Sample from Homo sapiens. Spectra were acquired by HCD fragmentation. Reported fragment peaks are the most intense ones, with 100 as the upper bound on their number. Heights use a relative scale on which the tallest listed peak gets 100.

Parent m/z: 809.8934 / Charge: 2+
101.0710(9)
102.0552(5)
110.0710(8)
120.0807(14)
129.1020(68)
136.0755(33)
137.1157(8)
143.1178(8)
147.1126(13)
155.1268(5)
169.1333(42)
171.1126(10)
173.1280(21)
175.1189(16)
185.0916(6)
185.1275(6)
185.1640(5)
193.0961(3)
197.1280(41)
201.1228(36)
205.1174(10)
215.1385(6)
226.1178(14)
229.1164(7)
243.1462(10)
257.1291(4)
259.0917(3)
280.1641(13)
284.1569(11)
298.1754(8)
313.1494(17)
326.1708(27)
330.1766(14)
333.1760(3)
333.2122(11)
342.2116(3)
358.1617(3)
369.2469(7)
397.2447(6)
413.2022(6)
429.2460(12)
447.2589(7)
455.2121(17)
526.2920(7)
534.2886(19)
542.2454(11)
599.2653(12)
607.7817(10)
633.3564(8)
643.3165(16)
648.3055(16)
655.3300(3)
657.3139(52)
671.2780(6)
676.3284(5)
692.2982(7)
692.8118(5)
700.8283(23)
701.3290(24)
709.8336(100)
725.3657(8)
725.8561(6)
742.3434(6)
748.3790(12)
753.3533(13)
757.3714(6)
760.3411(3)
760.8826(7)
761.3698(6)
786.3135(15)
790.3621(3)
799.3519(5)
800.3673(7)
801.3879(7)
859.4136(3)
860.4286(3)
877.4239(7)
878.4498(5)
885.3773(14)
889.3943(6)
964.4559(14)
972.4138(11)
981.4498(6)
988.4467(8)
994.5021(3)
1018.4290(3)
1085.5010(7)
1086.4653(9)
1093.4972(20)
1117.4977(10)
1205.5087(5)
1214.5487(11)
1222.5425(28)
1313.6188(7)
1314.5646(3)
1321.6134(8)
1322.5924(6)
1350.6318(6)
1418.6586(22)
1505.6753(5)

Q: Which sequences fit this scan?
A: ISPVEESEDVSNKVS
Assignment confidence: 99%

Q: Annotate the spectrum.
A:
102.06  imm E
173.13  a2
201.12  b2
205.12  y2
280.16  b3-H2O
298.18  b3
326.17  internal-PVE
330.18  internal-SNK
333.21  y3
342.21  internal-NKV
358.16  internal-VEE
369.25  a4
397.24  b4
413.20  internal-SPVE
429.25  y4-H2O
447.26  y4
455.21  internal-PVEE
526.29  b5
534.29  y5
542.25  internal-PVEES
633.36  y6
655.33  b6
700.83  y13-H2O++
701.33  y13-NH3++
709.83  y13++
748.38  y7
753.35  y14++
757.37  b14++
801.39  p-NH3++
859.41  y8-H2O
877.42  y8
964.46  y9
1085.50  b10
1093.50  y10
1205.51  y11-NH3
1222.54  y11
1321.61  y12
1418.66  y13
1505.68  y14

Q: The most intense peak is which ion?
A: The ion y13++ gives the peak at m/z 709.8336; it corresponds to the last 13 residues (PVEESEDVSNKVS), charge 2+.

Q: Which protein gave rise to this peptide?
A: Syndecan-4 (SDC4, P31431), residues 116 to 130.

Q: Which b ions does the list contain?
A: b2, b3, b4, b5, b6, b10 and b14.